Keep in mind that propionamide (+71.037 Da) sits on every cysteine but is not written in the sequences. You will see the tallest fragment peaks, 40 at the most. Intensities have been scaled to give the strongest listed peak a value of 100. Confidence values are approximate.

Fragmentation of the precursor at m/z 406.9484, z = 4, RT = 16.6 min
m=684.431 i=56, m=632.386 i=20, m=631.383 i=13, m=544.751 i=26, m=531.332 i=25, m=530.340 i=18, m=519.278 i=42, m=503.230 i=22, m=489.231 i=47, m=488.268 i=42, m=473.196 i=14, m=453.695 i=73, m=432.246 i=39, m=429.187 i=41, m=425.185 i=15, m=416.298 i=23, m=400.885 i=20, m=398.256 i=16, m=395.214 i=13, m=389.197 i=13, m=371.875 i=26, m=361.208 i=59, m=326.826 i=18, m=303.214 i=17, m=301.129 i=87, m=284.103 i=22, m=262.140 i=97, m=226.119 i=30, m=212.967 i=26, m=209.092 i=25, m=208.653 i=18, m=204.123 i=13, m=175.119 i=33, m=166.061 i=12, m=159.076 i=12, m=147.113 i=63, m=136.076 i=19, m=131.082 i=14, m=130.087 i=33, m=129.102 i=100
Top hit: YHQPGHEGVTSAVDK
Chance of being right: 99%
Modifications: none
Chemical formula: C70H105N21O24
Bonds covered: 10 of 14
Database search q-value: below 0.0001
Protein match: CD151 antigen (CD151, Q3ZBH3)
Position in protein: 134-148
Observed mass: 1623.764 Da
Explained peaks:
y1-H2O	129.102
y2	262.140
b2	301.129
b8++	453.695
y1	147.113
y3	361.208
y5	519.278
b3	429.187
y4	432.246
y1-NH3	130.087
int(QP)	226.119
b10-H2O++	544.751
b9++	503.230
immonium Y	136.076
b7++	425.185
int(SA-CO)	131.082
int(SA)	159.076

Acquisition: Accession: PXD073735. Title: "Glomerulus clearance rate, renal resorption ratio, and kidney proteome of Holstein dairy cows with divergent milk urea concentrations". The sample under study is from Bos taurus. Recorded for this sample: strain: German Holstein; material: kidney cortex and medulla; medium: total mixed ration, 15% crude protein. The digestion used trypsin. Spectrometer: Q Exactive HF.